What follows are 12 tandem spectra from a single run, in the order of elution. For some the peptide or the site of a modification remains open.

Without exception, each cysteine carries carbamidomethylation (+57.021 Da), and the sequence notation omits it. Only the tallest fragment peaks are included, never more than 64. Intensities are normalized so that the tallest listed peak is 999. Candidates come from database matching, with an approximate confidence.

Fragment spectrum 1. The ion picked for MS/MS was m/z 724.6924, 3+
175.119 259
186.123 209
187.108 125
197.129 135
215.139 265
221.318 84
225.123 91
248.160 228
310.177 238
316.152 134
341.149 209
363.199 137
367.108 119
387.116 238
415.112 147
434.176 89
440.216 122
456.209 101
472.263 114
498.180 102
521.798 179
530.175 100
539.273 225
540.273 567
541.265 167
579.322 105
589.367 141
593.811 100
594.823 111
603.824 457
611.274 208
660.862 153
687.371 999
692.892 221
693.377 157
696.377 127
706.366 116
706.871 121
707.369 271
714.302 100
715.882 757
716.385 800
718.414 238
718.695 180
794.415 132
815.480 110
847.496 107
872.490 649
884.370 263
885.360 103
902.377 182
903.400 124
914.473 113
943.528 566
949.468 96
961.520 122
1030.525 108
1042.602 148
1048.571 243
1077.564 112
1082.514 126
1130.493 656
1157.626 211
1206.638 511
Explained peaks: y6 (687.371); b10 (1130.493); y8 (872.490); y9 (943.528); b8-H2O (884.370); y2 (248.160); y11 (1157.626); PNE internal (341.149); b8 (902.377); p-H2O 3+ (718.695); y10 2+ (521.798); PNEVT internal (541.265); y10 (1042.602); SID internal (316.152); y15 2+ (794.415); PNEV internal (440.216); y9 2+ (472.263); y17-H2O 2+ (914.473); y7 (815.480); y11 2+ (579.322); b8-NH3 (885.360); b4 (456.209); b6 (714.302)
Candidate: [Glu->pyro-Glu]-ESKEEETSIDVAGKPNEVTK, 0.35

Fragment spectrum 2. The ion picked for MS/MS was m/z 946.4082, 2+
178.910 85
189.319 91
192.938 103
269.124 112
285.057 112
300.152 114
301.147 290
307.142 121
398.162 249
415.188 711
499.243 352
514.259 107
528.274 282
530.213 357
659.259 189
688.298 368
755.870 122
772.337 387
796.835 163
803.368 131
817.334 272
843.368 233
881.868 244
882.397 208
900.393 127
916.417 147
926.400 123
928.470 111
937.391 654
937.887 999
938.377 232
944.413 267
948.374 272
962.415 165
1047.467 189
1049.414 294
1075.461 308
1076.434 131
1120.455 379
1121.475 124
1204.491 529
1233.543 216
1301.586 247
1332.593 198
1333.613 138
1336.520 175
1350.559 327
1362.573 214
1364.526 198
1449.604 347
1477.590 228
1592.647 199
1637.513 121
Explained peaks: p-NH3 2+ (937.887); b3 (415.188); p-H2O 2+ (937.391); b10 (1204.491); b6 (772.337); y10 (1120.455); y6 (688.298); b4 (530.213); b9 (1075.461); y9 (1049.414); y3 (301.147); y5 (528.274); y8 (948.374); y7 (817.334); b8 (944.413); b3-NH3 (398.162); y15 2+ (881.868); b7 (843.368); b12 (1477.590); y11 (1233.543); y12 (1362.573); b11 (1364.526); a9 (1047.467); b5 (659.259); b8-H2O (926.400); b2-NH3 (269.124)
Candidate: EREDEIATMECINN[Ammonia-loss]GK, 0.60; else EREDEIATMECIN[Ammonia-loss]NGK, 0.15
The fragments leave the site open.

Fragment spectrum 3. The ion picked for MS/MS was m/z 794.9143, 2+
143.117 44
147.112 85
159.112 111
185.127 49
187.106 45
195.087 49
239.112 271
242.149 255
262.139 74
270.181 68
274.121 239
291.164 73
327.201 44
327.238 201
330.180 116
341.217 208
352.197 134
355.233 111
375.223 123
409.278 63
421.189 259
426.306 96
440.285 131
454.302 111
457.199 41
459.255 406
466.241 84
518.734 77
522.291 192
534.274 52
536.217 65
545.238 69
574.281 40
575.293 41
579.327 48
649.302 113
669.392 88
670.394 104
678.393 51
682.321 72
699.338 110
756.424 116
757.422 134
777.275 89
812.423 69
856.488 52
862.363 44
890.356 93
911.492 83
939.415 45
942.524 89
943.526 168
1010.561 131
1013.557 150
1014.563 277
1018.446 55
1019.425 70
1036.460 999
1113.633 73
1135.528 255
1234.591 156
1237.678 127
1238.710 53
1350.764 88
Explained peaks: y9 (1036.460); y10 (1135.528); b3 (242.149); AGIV internal (341.217); a4 (327.238); y11 (1234.591); b4 (355.233); b5 (454.302); a5 (426.306); y1 (147.112); y9 2+ (518.734); y9-NH3 (1019.425); GIV internal (270.181); IVVP internal (409.278); y9-H2O (1018.446); b2 (185.127); y8 (939.415)
Candidate: LAGIVVPND[Dehydrated]GNCHLK, 0.80

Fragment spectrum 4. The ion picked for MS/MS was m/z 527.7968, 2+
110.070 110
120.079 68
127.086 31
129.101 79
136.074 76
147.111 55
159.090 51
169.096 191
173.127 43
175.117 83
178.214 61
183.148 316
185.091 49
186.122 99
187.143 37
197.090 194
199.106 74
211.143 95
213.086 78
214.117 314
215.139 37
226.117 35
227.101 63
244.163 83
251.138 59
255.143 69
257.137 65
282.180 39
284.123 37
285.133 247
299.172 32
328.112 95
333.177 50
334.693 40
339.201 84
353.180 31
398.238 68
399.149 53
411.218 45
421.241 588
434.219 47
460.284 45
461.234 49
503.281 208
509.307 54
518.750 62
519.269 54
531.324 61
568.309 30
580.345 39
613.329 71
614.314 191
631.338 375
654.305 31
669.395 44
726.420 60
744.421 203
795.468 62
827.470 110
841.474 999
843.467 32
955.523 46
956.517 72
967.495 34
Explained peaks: y8 (841.474); y8 2+ (421.241); y6 (631.338); PI-CO internal (183.148); b2 (214.117); y5 (503.281); y7 (744.421); b2-NH3 (197.090); y6-NH3 (614.314); a2 (186.122); PI internal (211.143); PIQ internal (339.201); y1-H2O (129.101); y6-H2O (613.329); y1 (147.111); PIQGL internal (509.307); y3 (333.177); y9 (955.523); PIQGLA internal (580.345); IQG internal (299.172)
Candidate: VNPIQGLAS[Formyl]K, 0.90

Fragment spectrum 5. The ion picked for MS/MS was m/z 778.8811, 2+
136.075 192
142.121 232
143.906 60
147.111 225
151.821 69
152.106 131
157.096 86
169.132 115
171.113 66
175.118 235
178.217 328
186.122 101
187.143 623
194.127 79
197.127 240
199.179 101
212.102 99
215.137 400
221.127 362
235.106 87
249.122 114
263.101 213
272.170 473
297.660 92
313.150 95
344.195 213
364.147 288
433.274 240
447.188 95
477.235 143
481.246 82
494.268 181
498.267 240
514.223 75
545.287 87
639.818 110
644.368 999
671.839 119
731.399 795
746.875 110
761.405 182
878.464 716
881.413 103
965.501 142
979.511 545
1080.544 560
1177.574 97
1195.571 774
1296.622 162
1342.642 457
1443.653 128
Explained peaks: y6 (644.368); y7 (731.399); y11 (1195.571); y8 (878.464); a2 (187.143); b2 (215.137); TF-CO internal (221.127); TFD internal (364.147); b2-H2O (197.127); PNTGK internal (498.267); y4 (433.274); y1 (147.111); FD internal (263.101); b3-H2O (344.195); b4 (477.235); y9 (965.501); y13 (1443.653); TF internal (249.122); GK internal (186.122); PN internal (212.102); PNT internal (313.150); SF internal (235.106)
Candidate: LTFDS[Formyl]SFSPNTGKK, 0.85

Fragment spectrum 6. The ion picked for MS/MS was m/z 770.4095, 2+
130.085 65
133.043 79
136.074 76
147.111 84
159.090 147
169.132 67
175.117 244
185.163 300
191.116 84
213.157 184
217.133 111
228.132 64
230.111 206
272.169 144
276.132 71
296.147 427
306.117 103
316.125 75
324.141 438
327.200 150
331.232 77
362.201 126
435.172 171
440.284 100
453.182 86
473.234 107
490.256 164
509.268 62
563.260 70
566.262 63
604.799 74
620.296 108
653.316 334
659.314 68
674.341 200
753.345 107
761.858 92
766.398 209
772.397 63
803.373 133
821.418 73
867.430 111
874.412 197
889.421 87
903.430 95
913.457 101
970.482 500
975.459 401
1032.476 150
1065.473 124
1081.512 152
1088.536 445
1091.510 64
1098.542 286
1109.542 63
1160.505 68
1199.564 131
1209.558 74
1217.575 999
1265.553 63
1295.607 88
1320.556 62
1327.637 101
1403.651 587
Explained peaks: y9 (970.482); y6 (653.316); a2 (185.163); y10 (1098.542); y7 (766.398); b2 (213.157); y5 (490.256); y10-NH3 (1081.512); y4 (362.201); y5-NH3 (473.234); y12 (1327.637); y8 (913.457); y1 (147.111); immonium Y (136.074); y11-H2O 2+ (604.799); y1-NH3 (130.085)
Candidate: VLTQQGFIYQGSAK, 0.99

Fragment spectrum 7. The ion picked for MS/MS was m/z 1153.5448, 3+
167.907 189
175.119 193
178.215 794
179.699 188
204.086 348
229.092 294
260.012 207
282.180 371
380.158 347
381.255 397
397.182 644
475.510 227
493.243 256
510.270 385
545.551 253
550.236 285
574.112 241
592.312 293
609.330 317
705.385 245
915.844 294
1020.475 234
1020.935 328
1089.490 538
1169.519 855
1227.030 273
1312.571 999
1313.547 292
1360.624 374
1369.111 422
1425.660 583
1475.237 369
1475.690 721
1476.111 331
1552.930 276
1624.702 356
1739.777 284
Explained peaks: y24 2+ (1312.571); b4 (397.182); y26 2+ (1425.660); y25 2+ (1369.111); b5 (510.270); PAI internal (282.180); b4-NH3 (380.158); y18 2+ (1020.935); b6 (609.330); b2 (229.092); b6-NH3 (592.312); y4 (550.236); y22 2+ (1227.030); b5-NH3 (493.243); b7-NH3 (705.385); y9 (1020.475); y1 (175.119)
Candidate: NNPAIVIIGNNGQIHYDHQN[Ammonia-loss]DGASQALASCQR, 0.20; else NNPAIVIIGNNGQIHYDHQ[Ammonia-loss]NDGASQALASCQR, 0.10
The fragments leave the site open.

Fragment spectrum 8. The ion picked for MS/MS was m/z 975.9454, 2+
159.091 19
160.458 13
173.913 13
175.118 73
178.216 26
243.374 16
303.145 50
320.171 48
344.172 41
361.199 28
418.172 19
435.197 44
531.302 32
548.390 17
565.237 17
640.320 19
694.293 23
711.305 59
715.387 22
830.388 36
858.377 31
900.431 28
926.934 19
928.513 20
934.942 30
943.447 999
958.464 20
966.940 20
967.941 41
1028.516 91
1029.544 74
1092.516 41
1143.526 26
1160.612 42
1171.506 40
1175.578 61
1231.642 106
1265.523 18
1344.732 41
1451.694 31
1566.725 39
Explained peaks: p-CH4SO 2+ (943.447); y9-CH4SO (1028.516); y1 (175.118); y10-CH4SO (1175.578); b5 (711.305); b2-NH3 (303.145); b2 (320.171); b3 (435.197); y9 (1092.516); y2-NH3 (344.172); b9 (1171.506); y13-CH4SO (1566.725); y4 (531.302); b6 (858.377); y12-CH4SO (1451.694); y2 (361.199); y6-CH4SO (715.387); b3-NH3 (418.172); immonium W (159.091); b4-NH3 (565.237)
Candidate: YRDFEFPSEM[Oxidation]TGIWR at M+1, 0.99

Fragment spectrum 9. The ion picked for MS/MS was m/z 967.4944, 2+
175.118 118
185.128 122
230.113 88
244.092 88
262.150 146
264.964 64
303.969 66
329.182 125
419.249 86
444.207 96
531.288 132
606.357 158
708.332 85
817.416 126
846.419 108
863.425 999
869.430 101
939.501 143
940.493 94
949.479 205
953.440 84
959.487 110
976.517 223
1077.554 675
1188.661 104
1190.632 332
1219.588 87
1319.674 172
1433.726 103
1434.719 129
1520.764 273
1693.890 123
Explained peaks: y7 (863.425); y9 (1077.554); y10 (1190.632); y13 (1520.764); y8 (976.517); y11 (1319.674); y2 (262.150); y12 isotope (1434.719); b2 (185.128); y1 (175.118); y8-NH3 (959.487); y12 (1433.726); SNEI internal (444.207); TQ internal (230.113); NE internal (244.092)
Candidate: LATQSNEITIPVT[Formyl]FESR, 0.75; else LATQSNEITIPVTFES[Formyl]R, 0.10
The fragments leave the site open.

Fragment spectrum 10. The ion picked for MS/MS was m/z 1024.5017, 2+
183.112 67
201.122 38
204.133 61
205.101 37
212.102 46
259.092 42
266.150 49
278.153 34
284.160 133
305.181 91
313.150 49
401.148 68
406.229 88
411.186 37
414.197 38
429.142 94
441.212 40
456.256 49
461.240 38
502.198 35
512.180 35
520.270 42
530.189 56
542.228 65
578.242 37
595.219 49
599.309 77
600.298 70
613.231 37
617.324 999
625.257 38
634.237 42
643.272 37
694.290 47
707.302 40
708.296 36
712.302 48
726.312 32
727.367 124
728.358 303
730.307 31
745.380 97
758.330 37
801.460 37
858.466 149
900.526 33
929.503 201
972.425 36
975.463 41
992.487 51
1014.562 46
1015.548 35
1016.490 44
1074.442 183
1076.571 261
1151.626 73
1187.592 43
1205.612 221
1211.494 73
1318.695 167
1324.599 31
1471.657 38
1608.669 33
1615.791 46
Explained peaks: y6 (617.324); y7-NH3 (728.358); y10 (1076.571); y11 (1205.612); y9 (929.503); y12 (1318.695); y8 (858.466); b3-H2O (284.160); y7-H2O (727.367); y7 (745.380); MD[Dehydrated]AE internal (429.142); y3 (305.181); y4 (406.229); y6-H2O (599.309); y6-NH3 (600.298); TMD[Dehydrated]A internal (401.148); b2-H2O (183.112); y2 (204.133); PNT internal (313.150); b7-H2O (712.302); y15 (1615.791); PN internal (212.102); y11-H2O (1187.592); y5 (520.270); PNTT internal (414.197); b2 (201.122); LEFA internal (461.240); D[Dehydrated]AEL internal (411.186); b9 (972.425); b7 (730.307)
Candidate: VTTMD[Dehydrated]AELEFAIQPNTTGK, 0.55; else VTT[Dehydrated]MDAELEFAIQPNTTGK, 0.20; else VTTMDAE[Dehydrated]LEFAIQPNTTGK, 0.05; else VT[Dehydrated]TMDAELEFAIQPNTTGK, 0.05
The fragments leave the site open.

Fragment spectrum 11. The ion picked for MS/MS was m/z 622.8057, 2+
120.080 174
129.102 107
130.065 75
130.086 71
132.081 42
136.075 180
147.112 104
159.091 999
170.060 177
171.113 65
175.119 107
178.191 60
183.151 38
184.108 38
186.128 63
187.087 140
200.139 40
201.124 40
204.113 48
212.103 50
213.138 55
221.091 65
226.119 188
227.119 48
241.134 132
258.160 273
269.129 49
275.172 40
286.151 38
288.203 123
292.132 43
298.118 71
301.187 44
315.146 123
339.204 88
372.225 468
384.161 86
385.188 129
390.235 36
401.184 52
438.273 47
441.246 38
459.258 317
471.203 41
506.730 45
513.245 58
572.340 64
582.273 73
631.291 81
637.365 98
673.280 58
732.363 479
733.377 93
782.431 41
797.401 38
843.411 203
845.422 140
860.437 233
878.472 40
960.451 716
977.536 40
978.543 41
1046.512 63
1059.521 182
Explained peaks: immonium W (159.091); y6 (732.363); y3 (372.225); y4 (459.258); y7 (860.437); y7-NH3 (843.411); PQ internal (226.119); b3 (385.188); WQ internal (315.146); y1-H2O (129.102); y1 (147.112); y1-NH3 (130.086); a2 (171.113); y5 (572.340); y8 (1046.512); b4 (513.245); b5 (673.280); y2 (275.172); LS internal (201.124); y4-H2O (441.246)
Candidate: [Formyl]-GIWQCLSPQK, 0.90

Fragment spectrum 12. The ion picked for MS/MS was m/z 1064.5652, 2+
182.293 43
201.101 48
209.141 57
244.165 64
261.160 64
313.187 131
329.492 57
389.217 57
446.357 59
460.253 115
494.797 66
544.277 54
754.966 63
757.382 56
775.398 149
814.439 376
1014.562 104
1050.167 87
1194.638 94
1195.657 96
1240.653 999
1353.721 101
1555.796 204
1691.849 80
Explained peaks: y11 (1240.653); y7 (814.439); y14 (1555.796); b7 (775.398); b3 (313.187); b4 (460.253); y9 (1014.562); FL internal (261.160); QFL internal (389.217); b7-H2O (757.382)
Candidate: IAQFLSDIPETVPLS[Formyl]TVNR, 0.25; else IAQFLSDIPETVPLST[Formyl]VNR, 0.10
The fragments leave the site open.

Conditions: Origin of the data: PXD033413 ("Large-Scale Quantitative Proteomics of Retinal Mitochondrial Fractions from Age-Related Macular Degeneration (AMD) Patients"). Taxonomy: Homo sapiens. The sample: material: retinal pigment epithelium, organelle-enriched fraction; clinical group: early AMD (Minnesota Grading System stage 2). The protein sample was treated with trypsin for digestion. Instrument used: Orbitrap Fusion Lumos.